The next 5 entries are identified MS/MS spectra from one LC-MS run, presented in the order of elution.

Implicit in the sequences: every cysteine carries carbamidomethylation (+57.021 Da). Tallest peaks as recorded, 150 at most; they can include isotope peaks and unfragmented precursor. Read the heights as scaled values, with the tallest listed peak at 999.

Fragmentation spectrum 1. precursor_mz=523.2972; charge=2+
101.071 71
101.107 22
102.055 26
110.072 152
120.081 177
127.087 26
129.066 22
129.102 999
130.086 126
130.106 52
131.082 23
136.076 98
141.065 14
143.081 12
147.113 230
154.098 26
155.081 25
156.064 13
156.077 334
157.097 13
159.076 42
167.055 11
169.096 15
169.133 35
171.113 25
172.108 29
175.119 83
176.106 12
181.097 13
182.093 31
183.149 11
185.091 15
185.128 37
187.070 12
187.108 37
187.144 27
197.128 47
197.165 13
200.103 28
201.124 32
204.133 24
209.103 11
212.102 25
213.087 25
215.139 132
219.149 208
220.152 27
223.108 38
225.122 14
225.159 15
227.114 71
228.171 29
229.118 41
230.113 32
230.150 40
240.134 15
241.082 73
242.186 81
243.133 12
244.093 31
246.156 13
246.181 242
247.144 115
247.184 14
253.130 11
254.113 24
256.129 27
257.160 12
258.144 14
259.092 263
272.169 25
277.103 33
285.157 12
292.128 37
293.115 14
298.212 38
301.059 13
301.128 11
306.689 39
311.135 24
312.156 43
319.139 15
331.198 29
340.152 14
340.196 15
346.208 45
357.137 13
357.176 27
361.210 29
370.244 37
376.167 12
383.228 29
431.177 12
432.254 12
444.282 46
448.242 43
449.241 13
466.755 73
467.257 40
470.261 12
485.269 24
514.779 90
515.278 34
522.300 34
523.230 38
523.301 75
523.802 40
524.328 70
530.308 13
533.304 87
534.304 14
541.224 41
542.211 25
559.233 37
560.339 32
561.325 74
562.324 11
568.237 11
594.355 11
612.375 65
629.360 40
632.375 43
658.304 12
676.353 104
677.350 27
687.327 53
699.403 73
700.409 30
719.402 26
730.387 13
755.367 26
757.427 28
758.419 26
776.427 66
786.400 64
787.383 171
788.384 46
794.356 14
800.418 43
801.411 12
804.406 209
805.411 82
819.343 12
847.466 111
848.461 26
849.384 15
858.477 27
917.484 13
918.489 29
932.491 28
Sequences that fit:
1. LKQDLSDVK | almost certain
Elemental formula: C45H80N12O16
Intensity explained: 42%
Peaks accounted for: immonium Q at 101.071, immonium K at 101.107, y1-H2O at 129.102, y1-NH3 at 130.086, y1-H2O iso1 at 130.106, y1 at 147.113, b2-NH3 at 225.159, y2-H2O at 228.171, b2 at 242.186, y2 at 246.181, y2 iso1 at 247.184, int. QDL at 357.176, y3 at 361.210, b3 at 370.244, int. DLSD at 431.177, y4 at 448.242, y4 iso1 at 449.241, y8++ at 466.755, y8++ iso1 at 467.257, b4 at 485.269, precursor-NH3++ at 514.779, precursor-NH3++ iso1 at 515.278, precursor++ at 523.301, precursor++ iso1 at 523.802, y5 at 561.325, y5 iso1 at 562.324, y6 at 676.353, y6 iso1 at 677.350, y7-H2O at 786.400, y7-NH3 at 787.383, y7-NH3 iso1 at 788.384, b7 at 800.418, y7 at 804.406, y7 iso1 at 805.411, y8 at 932.491
Looks chimeric with: QAAGSVTASVR (2+), giving y1 at 175.119, b2 at 200.103, y4 at 432.254, y5 at 533.304, y6 at 632.375, y7 at 719.402, y8 at 776.427, y9 at 847.466

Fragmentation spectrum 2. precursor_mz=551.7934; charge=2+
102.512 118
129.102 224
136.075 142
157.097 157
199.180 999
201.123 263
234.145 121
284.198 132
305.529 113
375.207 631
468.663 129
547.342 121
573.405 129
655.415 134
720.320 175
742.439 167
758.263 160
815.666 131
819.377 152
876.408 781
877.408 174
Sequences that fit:
1. LLGVSEEPMK | highly likely
Elemental formula: C48H83N11O16S
Intensity explained: 66%
Protein's organism: Bacillus amyloliquefaciens
Peaks accounted for: y1-H2O at 129.102, int. GV at 157.097, a2 at 199.180, b3 at 284.198, y3 at 375.207, y6 at 720.320, y7 at 819.377, y8 at 876.408, y8 iso1 at 877.408

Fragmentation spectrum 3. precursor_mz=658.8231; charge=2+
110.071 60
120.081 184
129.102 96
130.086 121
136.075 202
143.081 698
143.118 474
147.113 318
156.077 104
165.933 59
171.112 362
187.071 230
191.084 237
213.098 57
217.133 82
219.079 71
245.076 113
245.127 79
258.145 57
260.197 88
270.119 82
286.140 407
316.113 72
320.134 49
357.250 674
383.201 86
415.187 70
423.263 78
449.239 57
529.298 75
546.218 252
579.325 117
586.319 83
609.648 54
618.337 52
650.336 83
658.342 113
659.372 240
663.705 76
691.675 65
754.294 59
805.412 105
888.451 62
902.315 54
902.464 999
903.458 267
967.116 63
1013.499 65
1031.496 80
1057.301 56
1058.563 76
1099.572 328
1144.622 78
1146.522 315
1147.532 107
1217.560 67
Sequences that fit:
1. VADEPFEGDPLK | almost certain
Elemental formula: C59H89N13O21
Intensity explained: 59%
Protein's organism: Bacillus amyloliquefaciens
Peaks accounted for: immonium F at 120.081, y1-H2O at 129.102, y1-NH3 at 130.086, a2 at 143.118, y1 at 147.113, b2 at 171.112, int. AD at 187.071, int. PF-CO at 217.133, int. DE at 245.076, int. PF at 245.127, a3 at 258.145, y2 at 260.197, b3 at 286.140, int. ADE at 316.113, y3 at 357.250, b4 at 415.187, y5 at 529.298, int. PFEGD at 546.218, y7 at 805.412, y8 at 902.464, y9-H2O at 1013.499, y9 at 1031.496, y10 at 1146.522, y10 iso1 at 1147.532, y11 at 1217.560

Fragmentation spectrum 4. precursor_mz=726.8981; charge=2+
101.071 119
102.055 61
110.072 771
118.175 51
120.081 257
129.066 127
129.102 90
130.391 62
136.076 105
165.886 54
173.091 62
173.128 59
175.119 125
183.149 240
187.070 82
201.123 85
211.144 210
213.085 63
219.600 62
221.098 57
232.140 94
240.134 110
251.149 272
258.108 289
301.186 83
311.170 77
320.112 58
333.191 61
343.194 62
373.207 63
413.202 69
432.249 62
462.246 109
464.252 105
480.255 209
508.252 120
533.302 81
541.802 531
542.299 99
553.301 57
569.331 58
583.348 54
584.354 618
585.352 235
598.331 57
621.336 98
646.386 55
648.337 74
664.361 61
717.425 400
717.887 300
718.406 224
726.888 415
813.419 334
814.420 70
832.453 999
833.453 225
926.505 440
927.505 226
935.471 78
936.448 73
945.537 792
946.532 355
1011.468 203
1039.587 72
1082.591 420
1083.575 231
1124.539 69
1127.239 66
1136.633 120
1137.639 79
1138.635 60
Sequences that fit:
1. EGALHLDALTVTGR | highly likely
Elemental formula: C62H105N19O21
Intensity explained: 56%
Protein's organism: Bacillus amyloliquefaciens
Peaks accounted for: int. GA-CO at 101.071, a1 at 102.055, immonium H at 110.072, int. GA at 129.066, int. TV-CO at 173.128, y1 at 175.119, b2 at 187.070, int. TV at 201.123, y2 at 232.140, int. LH at 251.149, b3 at 258.108, y3 at 333.191, a5 at 480.255, b5 at 508.252, y5 at 533.302, y10++ at 541.802, y10++ iso1 at 542.299, b6 at 621.336, y6 at 646.386, y7 at 717.425, precursor-H2O++ at 717.887, precursor++ at 726.888, y8 at 832.453, y8 iso1 at 833.453, y9 at 945.537, y9 iso1 at 946.532, y10 at 1082.591

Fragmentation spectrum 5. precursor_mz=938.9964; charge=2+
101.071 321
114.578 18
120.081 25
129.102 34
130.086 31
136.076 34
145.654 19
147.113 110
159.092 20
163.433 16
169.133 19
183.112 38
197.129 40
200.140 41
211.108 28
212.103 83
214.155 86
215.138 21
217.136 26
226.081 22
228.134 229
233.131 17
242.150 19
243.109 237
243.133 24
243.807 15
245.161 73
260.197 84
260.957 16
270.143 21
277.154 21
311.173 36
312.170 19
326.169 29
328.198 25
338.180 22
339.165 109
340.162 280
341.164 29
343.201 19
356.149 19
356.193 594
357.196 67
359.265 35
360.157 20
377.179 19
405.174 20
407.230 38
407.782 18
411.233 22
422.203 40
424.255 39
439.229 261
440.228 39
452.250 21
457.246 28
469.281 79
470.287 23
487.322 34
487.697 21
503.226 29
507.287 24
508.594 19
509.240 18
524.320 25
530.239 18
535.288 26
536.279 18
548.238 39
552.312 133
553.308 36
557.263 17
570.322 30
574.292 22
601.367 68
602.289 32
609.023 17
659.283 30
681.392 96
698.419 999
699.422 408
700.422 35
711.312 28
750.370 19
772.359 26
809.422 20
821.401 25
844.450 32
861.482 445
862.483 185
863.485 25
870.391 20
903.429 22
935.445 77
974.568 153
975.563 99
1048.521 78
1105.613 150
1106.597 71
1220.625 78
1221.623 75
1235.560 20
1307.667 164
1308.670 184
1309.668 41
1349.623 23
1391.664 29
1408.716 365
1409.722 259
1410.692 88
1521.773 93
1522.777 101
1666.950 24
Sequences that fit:
1. LNQLTSDMLYPNQVLK | almost certain
Elemental formula: C83H137N21O26S
Intensity explained: 80%
Protein's organism: Bacillus amyloliquefaciens
Peaks accounted for: immonium Q at 101.071, y1-H2O at 129.102, y1-NH3 at 130.086, immonium Y at 136.076, y1 at 147.113, int. LT-H2O at 197.129, a2 at 200.140, b2-NH3 at 211.108, int. PN at 212.103, int. QL-CO at 214.155, int. LT at 215.138, b2 at 228.134, int. QL at 242.150, int. NQ at 243.109, y2 at 260.197, int. LY at 277.154, a3 at 328.198, b3-H2O at 338.180, b3-NH3 at 339.165, int. PNQ at 340.162, int. PNQ iso1 at 341.164, b3 at 356.193, b3 iso1 at 357.196, y3 at 359.265, int. DML at 360.157, int. PNQV at 439.229, int. PNQV iso1 at 440.228, b4-NH3 at 452.250, b4 at 469.281, b4 iso1 at 470.287, y4 at 487.322, int. YPNQ at 503.226, b5-H2O at 552.312, y9++ at 553.308, b5 at 570.322, y5 at 601.367, y6-NH3 at 681.392, y6 at 698.419, y6 iso1 at 699.422, y6 iso2 at 700.422, y7-NH3 at 844.450, y7 at 861.482, y7 iso1 at 862.483, y7 iso2 at 863.485, b8 at 903.429, y8 at 974.568, y8 iso1 at 975.563, y9 at 1105.613, y10 at 1220.625, y10 iso1 at 1221.623, y11 at 1307.667, y11 iso1 at 1308.670, y11 iso2 at 1309.668, y12 at 1408.716, y12 iso1 at 1409.722

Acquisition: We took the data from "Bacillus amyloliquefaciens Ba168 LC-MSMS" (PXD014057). organism=Bacillus amyloliquefaciens. Culture supernatant proteins precipitated with ammonium sulfate, FASP digestion with trypsin, C18 desalting; nanoLC-MS/MS on C18 (60 min gradient) with Q Exactive, positive mode, data-dependent top10 HCD. Recorded for this sample: strain: Ba168 (CGMCC 6462); material: culture supernatant proteins; medium: inorganic nitrogen medium (glucose, ammonium sulfate); time: 72 h; extract: ammonium sulfate precipitate, tryptic digest. Digestion protease: trypsin. The spectra were recorded on Q Exactive.